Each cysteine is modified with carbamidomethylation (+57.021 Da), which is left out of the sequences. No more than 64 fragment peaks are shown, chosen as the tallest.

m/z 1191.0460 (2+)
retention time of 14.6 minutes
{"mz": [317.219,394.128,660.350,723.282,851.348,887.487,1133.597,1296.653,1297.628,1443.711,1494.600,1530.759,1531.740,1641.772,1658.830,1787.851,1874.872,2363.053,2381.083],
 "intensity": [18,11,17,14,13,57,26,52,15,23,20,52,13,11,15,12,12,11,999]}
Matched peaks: 317.219: y3; 660.350: y6; 887.487: y9; 1133.597: y11; 1296.653: y12; 1443.711: y13; 1530.759: y14; 1658.830: y15; 1787.851: y16; 1874.872: y17; 394.128: b3; 723.282: b6; 851.348: b7; 1494.600: b12; 1641.772: y15-NH3; 2381.083: prec
Interpretation: YDDLSEQSFYM(+15.99)VGGIDEVVAK [99%]
Elemental formula: C105H157N23O38S
Share of listed intensity explained: 97%
Bonds covered: 11 of 20
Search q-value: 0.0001

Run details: The biological material was derived from Arabidopsis thaliana. The proteins underwent trypsin digestion. Instrument: TripleTOF 5600.